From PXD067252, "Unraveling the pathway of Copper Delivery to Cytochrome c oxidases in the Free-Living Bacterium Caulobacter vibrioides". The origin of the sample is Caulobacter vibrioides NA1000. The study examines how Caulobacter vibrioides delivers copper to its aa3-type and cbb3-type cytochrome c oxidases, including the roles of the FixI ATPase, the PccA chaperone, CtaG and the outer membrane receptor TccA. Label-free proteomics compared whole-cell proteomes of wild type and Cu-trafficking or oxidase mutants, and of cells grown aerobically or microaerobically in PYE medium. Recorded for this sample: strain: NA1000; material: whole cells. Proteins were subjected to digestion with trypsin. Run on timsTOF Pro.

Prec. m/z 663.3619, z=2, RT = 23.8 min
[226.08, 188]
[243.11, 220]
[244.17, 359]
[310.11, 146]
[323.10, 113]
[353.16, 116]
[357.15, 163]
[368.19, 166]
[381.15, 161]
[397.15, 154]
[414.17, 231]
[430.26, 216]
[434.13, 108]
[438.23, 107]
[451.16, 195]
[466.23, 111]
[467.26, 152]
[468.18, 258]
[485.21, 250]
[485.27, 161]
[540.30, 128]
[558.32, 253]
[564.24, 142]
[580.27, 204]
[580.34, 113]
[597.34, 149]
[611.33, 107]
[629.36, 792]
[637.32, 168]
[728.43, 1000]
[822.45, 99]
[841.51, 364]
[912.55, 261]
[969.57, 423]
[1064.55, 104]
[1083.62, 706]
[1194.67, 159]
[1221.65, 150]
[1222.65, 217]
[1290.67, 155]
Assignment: NQNGAIVAQSVPK
Conf.: 0.99
Runners-up: -
Mass error: -0.5 ppm
Intensity explained: 66%
Bonds covered: 9 of 12
Source protein: TonB-dependent receptor (CCNA_00210, A0A0H3C4Q2)
Measured neutral mass: 1324.709 Da
Interpreted peaks:
m/z 226.08: b2-17
m/z 243.11: b2
m/z 244.17: y2
m/z 357.15: b3
m/z 397.15: b4-17
m/z 414.17: b4
m/z 430.26: y4
m/z 468.18: b5-17
m/z 485.21: b5
m/z 558.32: y5
m/z 597.34: y12-18^2
m/z 629.36: y6
m/z 728.43: y7
m/z 841.51: y8
m/z 912.55: y9
m/z 969.57: y10
m/z 1064.55: b11-18
m/z 1083.62: y11